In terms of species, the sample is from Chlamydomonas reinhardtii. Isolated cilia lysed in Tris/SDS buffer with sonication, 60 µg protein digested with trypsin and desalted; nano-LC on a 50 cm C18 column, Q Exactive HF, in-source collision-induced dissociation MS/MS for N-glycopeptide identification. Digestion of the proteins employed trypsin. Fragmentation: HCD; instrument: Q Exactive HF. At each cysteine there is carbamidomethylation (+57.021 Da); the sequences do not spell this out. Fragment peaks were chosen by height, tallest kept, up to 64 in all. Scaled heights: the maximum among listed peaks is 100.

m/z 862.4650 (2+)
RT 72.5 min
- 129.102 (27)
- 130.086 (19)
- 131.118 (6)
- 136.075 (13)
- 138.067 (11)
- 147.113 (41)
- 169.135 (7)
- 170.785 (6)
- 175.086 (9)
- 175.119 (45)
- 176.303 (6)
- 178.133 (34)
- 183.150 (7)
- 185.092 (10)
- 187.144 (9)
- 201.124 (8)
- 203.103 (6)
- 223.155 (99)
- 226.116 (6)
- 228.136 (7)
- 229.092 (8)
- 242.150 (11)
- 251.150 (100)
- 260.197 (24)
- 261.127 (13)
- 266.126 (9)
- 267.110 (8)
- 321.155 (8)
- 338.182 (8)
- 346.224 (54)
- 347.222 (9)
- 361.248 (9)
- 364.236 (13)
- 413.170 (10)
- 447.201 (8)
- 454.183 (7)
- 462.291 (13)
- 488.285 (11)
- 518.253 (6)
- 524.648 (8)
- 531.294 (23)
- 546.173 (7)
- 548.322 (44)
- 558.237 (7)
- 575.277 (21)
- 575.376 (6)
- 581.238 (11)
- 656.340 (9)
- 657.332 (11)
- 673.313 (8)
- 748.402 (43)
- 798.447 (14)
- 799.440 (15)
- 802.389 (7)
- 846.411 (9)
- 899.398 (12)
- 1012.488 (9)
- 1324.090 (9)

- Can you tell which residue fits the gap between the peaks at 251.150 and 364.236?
  The spacing of 113.086 matches leucine or isoleucine (L/I), whose residue mass is 113.084.

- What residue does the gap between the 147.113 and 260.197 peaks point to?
  A gap of 113.084 fits leucine or isoleucine (L/I), residue mass 113.084.

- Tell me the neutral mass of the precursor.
  1722.915 Da, from (m/z − 1.00728) × 2.

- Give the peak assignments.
  147.113: y1
260.197: y2
361.248: y3
462.291: y4
575.376: y5
251.150: b2
364.236: b3
656.340: b5
518.253: b8²⁺
575.277: b9²⁺
129.102: y1-H2O
130.086: y1-NH3
346.224: b3-H2O
223.155: a2
185.092: int(TT-H2O)
203.103: int(TT)
228.136: int(NI)
229.092: int(NN)
266.126: int(HQ)
267.110: int(EH)
136.075: imm(Y)

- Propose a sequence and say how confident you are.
  1. HLLYEHQNNITTLK - near certain

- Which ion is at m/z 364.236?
  Identity of m/z 364.236: b3 - the first 3 residues (HLL), charge 1+.

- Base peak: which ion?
  m/z 251.150 is due to b2, that is, the first 2 residues (HL), charge 1+.

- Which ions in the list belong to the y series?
  y1, y2, y3, y4 and y5.

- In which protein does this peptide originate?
  Dynein regulatory complex subunit 4 (DRC4, Q7XJ96), residues 103 to 116.